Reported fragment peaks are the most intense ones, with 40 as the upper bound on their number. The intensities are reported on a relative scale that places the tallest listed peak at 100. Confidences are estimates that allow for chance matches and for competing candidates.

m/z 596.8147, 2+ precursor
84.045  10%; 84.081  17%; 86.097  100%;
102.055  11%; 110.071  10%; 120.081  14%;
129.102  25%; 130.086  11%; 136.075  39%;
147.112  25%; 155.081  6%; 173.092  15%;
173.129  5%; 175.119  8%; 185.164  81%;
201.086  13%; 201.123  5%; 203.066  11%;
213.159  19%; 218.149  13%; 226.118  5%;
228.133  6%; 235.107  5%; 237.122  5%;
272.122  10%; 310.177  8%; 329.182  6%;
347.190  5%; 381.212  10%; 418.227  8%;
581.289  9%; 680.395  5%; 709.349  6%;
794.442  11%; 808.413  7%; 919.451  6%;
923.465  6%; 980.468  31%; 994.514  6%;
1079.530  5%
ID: LVGDVQYAEAK 99%
Precursor mass error: +1.1 ppm; Intensity explained: 74%; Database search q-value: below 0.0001; Protein match: C-1-tetrahydrofolate synthase, cytoplasmic (LOC103507868, A0A3Q0IQA5); Position in protein: 291-301; Taxon: Diaphorina citri; Measured neutral mass: 1191.615 Da
Peak annotations:
* 84.05 = immonium E-H2O
* 84.08 = immonium K-NH3
* 86.10 = immonium L/I
* 102.06 = immonium E
* 129.10 = y1-H2O
* 130.09 = y1-NH3
* 136.08 = immonium Y
* 147.11 = y1
* 185.16 = a2
* 201.12 = y2-NH3
* 213.16 = b2
* 218.15 = y2
* 228.13 = internal VQ
* 235.11 = internal YA
* 329.18 = y3-H2O
* 347.19 = y3
* 418.23 = y4
* 581.29 = y5
* 709.35 = y6
* 808.41 = y7
* 980.47 = y9
* 1079.53 = y10
Further peaks fit a co-eluting peptide: EAAENSLVAYK, charge 2, m/z 597.80; its peaks: b2 201.09, b3 272.12, y2 310.18, y3 381.21, y6 680.40, y7 794.44, y9 994.51

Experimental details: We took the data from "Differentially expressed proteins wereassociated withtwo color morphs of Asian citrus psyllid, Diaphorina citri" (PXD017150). This sample is of Diaphorina citri origin. Whole psyllids cryoground, TCA/acetone precipitation, urea/TEAB resuspension, DTT reduction, MMTS alkylation, trypsin digestion, MCX SPE cleanup; LC-MS/MS on a Q Exactive. Cleaved with trypsin. The experiment used Q Exactive as its mass spectrometer.